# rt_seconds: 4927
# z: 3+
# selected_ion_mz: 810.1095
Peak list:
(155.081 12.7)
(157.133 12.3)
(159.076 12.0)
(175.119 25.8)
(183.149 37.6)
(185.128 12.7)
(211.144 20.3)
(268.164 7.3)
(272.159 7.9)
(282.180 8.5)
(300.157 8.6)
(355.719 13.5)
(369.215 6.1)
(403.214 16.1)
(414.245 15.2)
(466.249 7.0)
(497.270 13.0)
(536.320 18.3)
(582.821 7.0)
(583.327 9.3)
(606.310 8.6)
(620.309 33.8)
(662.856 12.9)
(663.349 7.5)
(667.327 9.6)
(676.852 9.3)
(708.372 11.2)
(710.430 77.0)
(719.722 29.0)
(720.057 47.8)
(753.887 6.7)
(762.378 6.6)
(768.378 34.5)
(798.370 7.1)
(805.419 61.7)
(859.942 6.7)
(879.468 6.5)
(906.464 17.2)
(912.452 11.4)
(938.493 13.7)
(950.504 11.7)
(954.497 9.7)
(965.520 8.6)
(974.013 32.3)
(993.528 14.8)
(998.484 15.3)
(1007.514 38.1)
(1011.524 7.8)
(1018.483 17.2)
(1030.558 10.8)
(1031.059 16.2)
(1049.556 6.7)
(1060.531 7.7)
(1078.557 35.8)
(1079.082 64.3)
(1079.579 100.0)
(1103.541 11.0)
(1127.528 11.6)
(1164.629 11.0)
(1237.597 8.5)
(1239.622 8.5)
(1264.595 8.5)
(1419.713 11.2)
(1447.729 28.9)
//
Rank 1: ASIPIASGRPWQPIEDPAKPAAR (55%); or SAIPIASGRPWQPIEDPAKPAAR (35%)
Another sequence also explains some of the peaks.
Fragment assignments, taking the likeliest candidate: 175.12 (y1) | 414.25 (y4) | 710.43 (y7) | 355.72 (y7^2) | 954.50 (y9) | 1164.63 (y11) | 582.82 (y11^2) | 938.49 (y17^2) | 974.01 (y18^2) | 1030.56 (y19^2) | 1079.08 (y20^2) | 719.72 (y20^3) | 159.08 (b2) | 272.16 (b3) | 369.22 (b4) | 859.94 (b16^2) | 282.18 (internal PIA) | 536.32 (internal PAKPAA) | 583.33 (y11^2+i) | 720.06 (y20^3+i) | 1031.06 (y19^2+i) | 1079.58 (y20^2+i)

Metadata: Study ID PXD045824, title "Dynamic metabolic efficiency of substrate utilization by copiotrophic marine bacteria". Organisms in this study: Alteromonas macleodii and Ruegeria pomeroyi DSS-3. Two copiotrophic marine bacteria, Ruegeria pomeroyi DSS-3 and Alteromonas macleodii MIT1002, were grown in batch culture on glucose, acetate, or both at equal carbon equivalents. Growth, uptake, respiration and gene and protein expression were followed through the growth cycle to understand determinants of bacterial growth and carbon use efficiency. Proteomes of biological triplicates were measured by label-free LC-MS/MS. Sample conditions: strain: DSS-3; material: cells; medium: glucose + acetate. Digestion was done with trypsin. Instrument | Orbitrap Fusion.